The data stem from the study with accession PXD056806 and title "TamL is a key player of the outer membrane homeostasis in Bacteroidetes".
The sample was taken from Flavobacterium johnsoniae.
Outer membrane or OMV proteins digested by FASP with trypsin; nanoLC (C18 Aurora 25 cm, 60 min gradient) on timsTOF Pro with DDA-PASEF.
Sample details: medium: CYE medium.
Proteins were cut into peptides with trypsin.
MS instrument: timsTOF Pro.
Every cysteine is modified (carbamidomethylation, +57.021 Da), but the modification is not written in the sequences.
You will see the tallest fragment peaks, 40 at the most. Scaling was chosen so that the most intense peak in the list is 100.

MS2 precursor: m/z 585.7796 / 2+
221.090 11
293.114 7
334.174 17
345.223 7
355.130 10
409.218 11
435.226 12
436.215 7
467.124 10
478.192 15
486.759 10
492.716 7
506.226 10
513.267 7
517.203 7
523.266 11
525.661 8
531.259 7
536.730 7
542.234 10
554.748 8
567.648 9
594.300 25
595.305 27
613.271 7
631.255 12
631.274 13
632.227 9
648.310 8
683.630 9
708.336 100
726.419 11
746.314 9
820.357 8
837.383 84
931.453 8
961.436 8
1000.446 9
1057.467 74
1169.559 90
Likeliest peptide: LGYENANSFR
Probability: 99%
Molecular formula: C51H75N15O17
Theoretical neutral mass: 1169.5465 Da
Share of listed intensity explained: 56%
Cleavages seen: 7 of 9
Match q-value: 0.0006
Observed mass: 1169.545 Da
Peptide ends: one end was not made by the enzyme
Peak identities: 409.218 y3 +SFR; 523.266 y4 +N; 594.300 y5 +A; 708.336 y6 +N; 837.383 y7 +E; 1000.446 y8 +Y; 1057.467 y9 +G; 334.174 b3 +LGY; 648.310 b6 +ENA; 506.226 y4-NH3; 820.357 y7-NH3; 631.274 b6-NH3; 221.090 internal GY; 293.114 internal YE; 478.192 internal YENA